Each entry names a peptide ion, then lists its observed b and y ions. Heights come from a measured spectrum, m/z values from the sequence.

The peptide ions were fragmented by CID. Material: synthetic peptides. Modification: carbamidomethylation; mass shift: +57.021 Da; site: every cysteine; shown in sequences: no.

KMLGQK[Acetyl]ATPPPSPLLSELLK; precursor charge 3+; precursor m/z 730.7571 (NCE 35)
450.752  0.040 (b8++)
456.792  0.020 (y8++)
499.279  0.050 (b9++)
547.805  0.030 (b10++)
548.834  0.010 (y10++)
558.307  0.020 (b5+)
589.356  0.020 (y5+)
597.361  0.060 (y11++)
639.847  0.040 (b12++)
645.887  1.000 (y12++)
696.411  0.070 (y13++)
702.440  0.020 (y6+)
799.449  0.040 (b7+)
801.458  0.010 (b15++)
816.982  0.020 (y15++)
900.497  0.780 (b8+)
909.495  0.020 (b17++)
912.576  0.050 (y8+)
966.037  0.020 (b18++)
997.550  0.020 (b9+)
999.608  0.010 (y9+)
1022.579  0.020 (b19++)
1096.661  0.070 (y10+)
1193.714  0.120 (y11+)
1290.767  0.070 (y12+)

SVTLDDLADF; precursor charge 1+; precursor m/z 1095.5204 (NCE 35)
401.239  0.030 (b4+)
465.234  0.010 (y4+)
516.266  0.050 (b5+)
580.261  0.020 (y5+)
631.293  0.120 (b6+)
695.288  0.060 (y6+)
744.377  0.410 (b7+)
808.372  0.080 (y7+)
815.415  0.390 (b8+)
909.420  0.200 (y8+)
930.441  1.000 (b9+)

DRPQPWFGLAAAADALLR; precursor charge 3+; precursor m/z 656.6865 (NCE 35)
201.147  0.020 (y3++)
249.127  0.020 (b4++)
272.135  0.020 (b2+)
288.203  0.230 (y2+)
297.653  0.010 (b5++)
329.698  0.010 (y6++)
365.216  0.030 (y7++)
369.188  0.020 (b3+)
390.693  0.020 (b6++)
400.735  0.020 (y8++)
401.287  0.150 (y3+)
436.253  0.030 (y9++)
464.227  0.070 (b7++)
472.324  0.380 (y4+)
492.795  0.090 (y10++)
497.247  0.050 (b4+)
521.306  0.110 (y11++)
549.280  0.340 (b9++)
584.799  0.360 (b10++)
587.351  0.350 (y5+)
594.299  0.050 (b5+)
620.317  0.960 (b11++)
691.354  0.590 (b13++)
729.425  0.470 (y7+)
736.406  0.160 (y14++)
748.868  0.230 (b14++)
780.379  0.010 (b6+)
784.386  0.390 (b15++)
800.462  0.320 (y8+)
840.928  1.000 (b16++)
848.962  0.040 (y16++)
871.500  0.630 (y9+)
897.470  0.580 (b17++)
927.013  0.030 (y17++)
927.447  0.070 (b7+)
984.584  0.030 (y10+)
1041.605  0.030 (y11+)
1097.553  0.030 (b9+)
1168.590  0.030 (b10+)

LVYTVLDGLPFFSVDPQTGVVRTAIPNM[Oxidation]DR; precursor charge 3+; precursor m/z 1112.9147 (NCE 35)
576.339  0.020 (b5+)
594.811  0.020 (y10++)
644.346  0.010 (y11++)
648.277  0.060 (y5+)
672.856  0.020 (y12++)
761.361  0.010 (y6+)
787.409  0.010 (y14++)
804.450  0.050 (b7+)
835.936  0.190 (y15++)
861.472  0.040 (b8+)
893.449  0.060 (y16++)
974.556  0.100 (b9+)
986.499  0.070 (y18++)
1060.034  0.020 (y19++)
1089.547  0.010 (y9+)
1182.094  1.000 (y21++)
1238.636  0.070 (y22++)
1267.147  0.200 (y23++)
1288.692  0.020 (b24++)
1324.661  0.180 (y24++)
1365.745  0.010 (b12+)
1430.737  0.040 (y26++)
1562.792  0.010 (y28++)